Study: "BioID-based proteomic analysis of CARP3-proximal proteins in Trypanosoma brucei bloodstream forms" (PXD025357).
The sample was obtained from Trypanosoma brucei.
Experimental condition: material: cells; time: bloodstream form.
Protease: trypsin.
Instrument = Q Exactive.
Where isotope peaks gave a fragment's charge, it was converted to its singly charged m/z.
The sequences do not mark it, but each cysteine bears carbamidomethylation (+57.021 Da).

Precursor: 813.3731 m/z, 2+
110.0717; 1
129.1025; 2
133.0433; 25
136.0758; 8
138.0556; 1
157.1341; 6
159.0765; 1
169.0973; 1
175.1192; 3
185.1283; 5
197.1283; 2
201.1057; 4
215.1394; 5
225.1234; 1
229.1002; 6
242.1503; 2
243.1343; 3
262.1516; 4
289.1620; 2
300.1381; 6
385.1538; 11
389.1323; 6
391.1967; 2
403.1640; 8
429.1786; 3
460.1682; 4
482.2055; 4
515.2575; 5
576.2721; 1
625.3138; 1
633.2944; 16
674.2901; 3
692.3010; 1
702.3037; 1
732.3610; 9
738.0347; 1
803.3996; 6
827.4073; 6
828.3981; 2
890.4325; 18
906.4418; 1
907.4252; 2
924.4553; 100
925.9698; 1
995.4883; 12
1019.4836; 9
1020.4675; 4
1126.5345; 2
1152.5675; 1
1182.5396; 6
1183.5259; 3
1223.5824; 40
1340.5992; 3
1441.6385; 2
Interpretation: ELCPMAPPNTPENR [0.99]
Modified residues: only the fixed ones
Chemical formula: C67H108N20O23S2
Calculated mass: 1624.7338 Da
Intensity explained: 67%
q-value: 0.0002
From protein: Golgi/lysosome glycoprotein 1 (Tb08.26N11.310, Q581Z5)
Protein positions: 418-431
Protein's organism: Trypanosoma brucei
Assigned peaks: 133.0433 Imm-C(cam) | 169.0973 int AP | 175.1192 y1 | 201.1057 int PM-CO | 215.1394 a2 | 225.1234 b2-H2O | 229.1002 int PM | 243.1343 b2 | 289.1620 y2 | 300.1381 int PMA | 385.1538 b3-H2O | 389.1323 int CPM | 403.1640 b3 | 460.1682 int CPMA | 482.2055 b4-H2O | 515.2575 y4 | 702.3037 b6 | 827.4073 y7 | 906.4418 y8-H2O | 907.4252 y8-NH3 | 924.4553 y8 | 995.4883 y9 | 1126.5345 y10 | 1223.5824 y11